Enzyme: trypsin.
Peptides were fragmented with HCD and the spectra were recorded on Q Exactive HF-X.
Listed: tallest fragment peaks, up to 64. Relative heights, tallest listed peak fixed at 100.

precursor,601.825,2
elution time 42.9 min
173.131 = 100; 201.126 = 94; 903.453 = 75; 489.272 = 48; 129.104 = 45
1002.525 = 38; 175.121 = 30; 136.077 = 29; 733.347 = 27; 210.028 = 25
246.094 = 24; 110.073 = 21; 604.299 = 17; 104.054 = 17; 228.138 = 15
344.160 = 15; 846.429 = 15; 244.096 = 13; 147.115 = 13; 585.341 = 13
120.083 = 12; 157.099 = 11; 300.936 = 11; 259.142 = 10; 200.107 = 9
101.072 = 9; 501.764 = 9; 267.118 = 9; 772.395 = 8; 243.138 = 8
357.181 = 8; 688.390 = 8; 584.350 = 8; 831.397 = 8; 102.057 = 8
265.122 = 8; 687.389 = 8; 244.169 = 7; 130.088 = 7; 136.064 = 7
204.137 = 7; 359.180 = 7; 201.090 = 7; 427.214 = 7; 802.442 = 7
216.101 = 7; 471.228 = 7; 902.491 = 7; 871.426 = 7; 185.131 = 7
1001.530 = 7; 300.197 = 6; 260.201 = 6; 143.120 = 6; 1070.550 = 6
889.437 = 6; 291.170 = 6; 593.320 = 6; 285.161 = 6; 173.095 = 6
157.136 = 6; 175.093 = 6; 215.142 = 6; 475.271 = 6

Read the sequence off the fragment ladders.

In neutral form, the 2+ precursor at m/z 601.825 has a mass of 1201.635 Da.

y ladder (C-terminus first), start = water + proton (19.018):
y1 147.115: +128.097 = K
y2 204.137: +57.022 = G
y3 291.170: +87.033 = S
y5 489.272: +198.102 = possibly P + T
y6 604.299: +115.027 = D
y7 733.347: +129.048 = E
y8 846.429: +113.082 = L/I
y9 903.453: +57.024 = G
y10 1002.525: +99.072 = V
From the last y ion up to MH+: 200.12 = possibly L/I + S, or T + V

b ladder as read from the N-terminus, with a proton (1.007) as the base:
b2 201.126: +200.119 = possibly L/I + S, or T + V
b3 300.197: +99.071 = V

Result: [200.119 Da]VGLED[198.102 Da]SGK, incomplete where a mass is shown. L is written for L/I.

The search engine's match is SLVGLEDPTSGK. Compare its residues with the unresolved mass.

200.119 = SL (calculated 200.116)
198.102 = PT (calculated 198.100)
Whole peptide: calculated 1201.619 Da, measured 1201.635.

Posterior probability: 99%
Ion assignments: 173.13 a2 | 201.13 b2 | 903.45 y9 | 489.27 y5 | 129.10 y1-H2O | 1002.53 y10 | 733.35 y7 | 604.30 y6 | 846.43 y8 | 147.12 y1 | 157.10 internal VG | 501.76 y10(2+) | 243.14 internal LE | 102.06 imm(E) | 130.09 y1-NH3 | 204.14 y2 | 300.20 b3 | 291.17 y3 | 215.14 internal LE-CO